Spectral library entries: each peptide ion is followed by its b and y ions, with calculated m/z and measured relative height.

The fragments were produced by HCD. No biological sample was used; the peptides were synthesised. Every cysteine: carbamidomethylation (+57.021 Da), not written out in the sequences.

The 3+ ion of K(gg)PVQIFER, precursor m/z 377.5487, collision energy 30
-----
#1 175.119/41 "y1"
#2 226.119/9 "y3++"
#3 304.162/31 "y2"
#4 340.198/32 "b2"
#5 396.224/6 "y6++"
#6 439.266/52 "b3"
#7 451.230/100 "y3"
#8 564.314/59 "y4"
#9 567.325/36 "b4"
#10 692.373/17 "y5"
#11 791.441/11 "y6"
#12 888.494/8 "y7"
-----

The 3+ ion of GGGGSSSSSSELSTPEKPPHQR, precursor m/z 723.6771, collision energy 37
-----
#1 115.050/8 "b2"
#2 172.072/9 "b3"
#3 175.119/8 "y1"
#4 229.093/7 "b4"
#5 303.178/4 "y2"
#6 316.125/5 "b5"
#7 317.675/6 "y5++"
#8 381.722/5 "y6++"
#9 440.236/2 "y3"
#10 494.770/17 "y8++"
#11 537.289/13 "y4"
#12 545.294/5 "y9++"
#13 588.810/2 "y10++"
#14 634.342/100 "y5"
#15 645.352/9 "y11++"
#16 709.873/4 "y12++"
#17 753.389/10 "y13++"
#18 762.437/16 "y6"
#19 796.905/16 "y14++"
#20 840.421/19 "y15++"
#21 883.937/19 "y16++"
#22 891.480/5 "y7"
#23 927.453/15 "y17++"
#24 970.969/4 "y18++"
#25 988.532/78 "y8"
#26 1089.580/14 "y9"
#27 1176.612/23 "y10"
#28 1289.696/5 "y11"
-----

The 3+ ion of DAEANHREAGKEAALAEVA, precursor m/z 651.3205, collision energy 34
-----
#1 187.071/36 "b2"
#2 189.123/78 "y2"
#3 316.114/35 "b3"
#4 387.151/13 "b4"
#5 497.720/5 "b9++"
#6 590.279/16 "b11++"
#7 638.253/9 "b6"
#8 654.800/27 "b12++"
#9 690.319/53 "b13++"
#10 725.837/85 "b14++"
#11 782.379/65 "b15++"
#12 794.354/10 "b7"
#13 817.898/78 "b16++"
#14 882.419/100 "b17++"
#15 923.397/10 "b8"
#16 994.434/15 "b9"
#17 1051.455/9 "b10"
#18 1179.550/6 "b11"
-----